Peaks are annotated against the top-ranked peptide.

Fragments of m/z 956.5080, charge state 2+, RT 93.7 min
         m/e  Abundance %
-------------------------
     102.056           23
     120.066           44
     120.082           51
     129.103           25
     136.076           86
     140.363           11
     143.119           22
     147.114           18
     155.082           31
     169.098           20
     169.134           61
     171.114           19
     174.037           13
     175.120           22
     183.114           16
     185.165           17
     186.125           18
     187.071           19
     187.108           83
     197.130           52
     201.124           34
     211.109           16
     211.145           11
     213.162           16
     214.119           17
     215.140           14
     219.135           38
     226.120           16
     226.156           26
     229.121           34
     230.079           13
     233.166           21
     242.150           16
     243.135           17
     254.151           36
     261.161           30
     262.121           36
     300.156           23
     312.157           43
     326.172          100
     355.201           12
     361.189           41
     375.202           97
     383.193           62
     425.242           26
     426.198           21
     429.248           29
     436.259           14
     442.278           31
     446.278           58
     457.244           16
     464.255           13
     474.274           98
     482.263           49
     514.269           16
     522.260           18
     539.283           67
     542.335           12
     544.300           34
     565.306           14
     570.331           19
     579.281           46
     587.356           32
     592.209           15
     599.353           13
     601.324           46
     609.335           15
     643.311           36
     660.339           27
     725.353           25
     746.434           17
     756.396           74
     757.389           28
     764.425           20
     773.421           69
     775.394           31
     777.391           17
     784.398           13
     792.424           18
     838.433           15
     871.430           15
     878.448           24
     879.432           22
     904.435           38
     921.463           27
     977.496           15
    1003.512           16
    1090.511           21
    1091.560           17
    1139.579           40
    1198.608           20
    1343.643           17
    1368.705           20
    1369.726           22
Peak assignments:
120.066	y1
219.135	y2
544.300	y5
601.324	y6
1139.579	y11
261.161	b2
375.202	b3
474.274	b4
587.356	b5
773.421	b7
1198.608	b11
1368.705	b13
102.056	y1-H2O
201.124	y2-H2O
457.244	b4-NH3
570.331	b5-NH3
756.396	b7-NH3
233.166	a2
446.278	a4
254.151	int GPV
300.156	int LGE
312.157	int PVD
326.172	int EPV
361.189	int FNV
383.193	int GEPV
425.242	int PVEV
426.198	int PVDN
539.283	int PVDNL
120.082	imm F
Match: IFNVLGEPVDNLGPVEVT
P(correct): 99%
Other candidates: none in contention
Molecular formula: C87H138N20O28 | Monoisotopic mass: 1910.9989 Da | Bond coverage: 10 of 17 | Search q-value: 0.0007 | Source protein: ATP synthase subunit beta, chloroplastic (atpB, P06284) | Location: 108-125 | Species: Marchantia polymorpha | Order not fixed by the main ion series: I1-F2, G6-E7, P8-N11, P14-E16

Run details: The sample is from Marchantia polymorpha. Digestion was done with trypsin. Instrument = Q Exactive; fragmentation = HCD.